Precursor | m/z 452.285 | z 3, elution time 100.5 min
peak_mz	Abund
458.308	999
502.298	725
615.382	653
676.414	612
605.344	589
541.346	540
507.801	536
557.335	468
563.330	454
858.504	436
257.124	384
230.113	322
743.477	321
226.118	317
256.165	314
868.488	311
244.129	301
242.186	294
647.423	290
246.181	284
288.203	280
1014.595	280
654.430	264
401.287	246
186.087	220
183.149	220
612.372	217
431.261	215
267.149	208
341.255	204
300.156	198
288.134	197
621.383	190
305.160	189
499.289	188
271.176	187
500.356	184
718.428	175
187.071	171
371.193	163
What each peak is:
* 242.186 = b2
* 246.181 = y2
* 256.165 = VGV internal
* 257.124 = ANA internal
* 341.255 = b3
* 371.193 = VGVD internal
* 431.261 = y4
* 499.289 = y10-NH3^2+
* 502.298 = y5
* 507.801 = y10^2+
* 557.335 = y11^2+
* 612.372 = b6
* 615.382 = y6
* 621.383 = y12^2+
* 743.477 = y7
* 858.504 = y8
* 1014.595 = y10
Candidate sequences: {"LKVGVDKLANAVK": 0.99}
Mods: none | Organism: Chlorobaculum tepidum | Residues the ladder does not order: G4-V5, N10-A11, V12-K13
Likely co-fragmented peptide: ADLM(+15.99)GIIR (2+), giving b2 187.071, y2 288.203, b3 300.156, y3 401.287, y4 458.308, y5 605.344, y6 718.428

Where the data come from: Sample organism: Chlorobaculum tepidum TLS. Experimental condition: material: whole cell lysate; time: 40 hours post incubation. Enzymatic digestion was performed using trypsin. The fragments were produced by HCD.